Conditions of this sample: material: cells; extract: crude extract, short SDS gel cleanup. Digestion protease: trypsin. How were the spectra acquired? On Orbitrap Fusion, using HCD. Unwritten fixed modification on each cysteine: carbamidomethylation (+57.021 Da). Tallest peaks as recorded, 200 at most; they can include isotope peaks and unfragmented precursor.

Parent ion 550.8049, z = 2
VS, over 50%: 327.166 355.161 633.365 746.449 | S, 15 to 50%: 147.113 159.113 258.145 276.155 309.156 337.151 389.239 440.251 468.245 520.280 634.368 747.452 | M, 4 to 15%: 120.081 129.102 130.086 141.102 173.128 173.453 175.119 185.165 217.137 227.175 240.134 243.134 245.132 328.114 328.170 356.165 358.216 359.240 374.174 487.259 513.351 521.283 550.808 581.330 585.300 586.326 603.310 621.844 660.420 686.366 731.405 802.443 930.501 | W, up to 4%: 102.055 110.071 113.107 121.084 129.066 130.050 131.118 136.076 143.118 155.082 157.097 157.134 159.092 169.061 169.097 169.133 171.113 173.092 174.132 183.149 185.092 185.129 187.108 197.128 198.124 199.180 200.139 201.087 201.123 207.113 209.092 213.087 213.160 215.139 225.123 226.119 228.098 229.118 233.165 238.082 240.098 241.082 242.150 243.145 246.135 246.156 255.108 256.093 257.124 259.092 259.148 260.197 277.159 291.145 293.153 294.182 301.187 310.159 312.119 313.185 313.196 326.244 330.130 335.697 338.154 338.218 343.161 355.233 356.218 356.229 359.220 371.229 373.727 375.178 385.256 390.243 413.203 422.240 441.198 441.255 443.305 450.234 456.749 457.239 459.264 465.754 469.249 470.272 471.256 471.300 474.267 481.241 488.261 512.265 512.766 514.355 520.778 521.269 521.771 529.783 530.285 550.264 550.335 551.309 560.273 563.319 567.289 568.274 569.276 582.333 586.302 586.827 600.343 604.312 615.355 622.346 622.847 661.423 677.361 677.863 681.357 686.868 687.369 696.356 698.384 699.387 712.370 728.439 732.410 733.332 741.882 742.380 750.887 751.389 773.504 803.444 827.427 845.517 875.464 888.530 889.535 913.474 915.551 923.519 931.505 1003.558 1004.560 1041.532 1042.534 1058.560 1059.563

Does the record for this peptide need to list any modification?
Yes - cyclisation to pyroglutamate on the N-terminus.

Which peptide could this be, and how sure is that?
(-17.03)-QGSVILMIEK
Estimated confidence: confident, 99%
Other possibilities: none

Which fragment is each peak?
102.055 [imm E], 129.102 [y1-H2O], 130.086 [y1-NH3], 147.113 [y1], 159.113 [internal SV-CO], 169.061 [b2], 169.097 [internal SV-H2O], 185.165 [internal VI-CO], 187.108 [internal SV], 199.180 [internal IL-CO], 213.160 [internal VI], 215.139 [internal IE-CO], 217.137 [internal LM-CO], 225.123 [internal IE-H2O], 227.175 [internal IL], 228.098 [a3], 238.082 [b3-H2O], 243.134 [internal IE], 245.132 [internal LM], 246.135 [internal LM M+1], 256.093 [b3], 258.145 [y2-H2O], 259.148 [y2-H2O M+1], 276.155 [y2], 277.159 [y2 M+1], 326.244 [internal VIL], 327.166 [a4], 328.170 [a4 M+1], 337.151 [b4-H2O], 338.154 [b4-H2O M+1], 355.161 [b4], 356.165 [internal MIE-H2O], 358.216 [internal ILM], 359.220 [internal ILM M+1], 371.229 [y3-H2O], 373.727 [y6^2], 374.174 [internal MIE], 375.178 [internal MIE M+1], 389.239 [y3], 390.243 [y3 M+1], 440.251 [a5], 441.255 [a5 M+1], 450.234 [b5-H2O], 468.245 [b5], 469.249 [b5 M+1], 471.300 [internal ILMI], 487.259 [internal LMIE], 488.261 [internal LMIE M+1], 520.280 [y4], 521.283 [y4 M+1], 550.808 [prec^2], 551.309 [prec^2 M+1], 563.319 [b6-H2O], 581.330 [b6], 582.333 [b6 M+1], 615.355 [y5-H2O], 633.365 [y5], 634.368 [y5 M+1], 712.370 [b7], 728.439 [y6-H2O], 746.449 [y6], 747.452 [y6 M+1], 845.517 [y7]

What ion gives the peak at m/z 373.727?
For m/z 373.727, the assignment is y6^2: the last 6 residues (ILMIEK), charge 2+.

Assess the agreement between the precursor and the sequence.
m/z calculated: 550.8046. Resulting error: +0.5 ppm.

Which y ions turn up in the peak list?
y1, y2, y3, y4, y5, y6 and y7.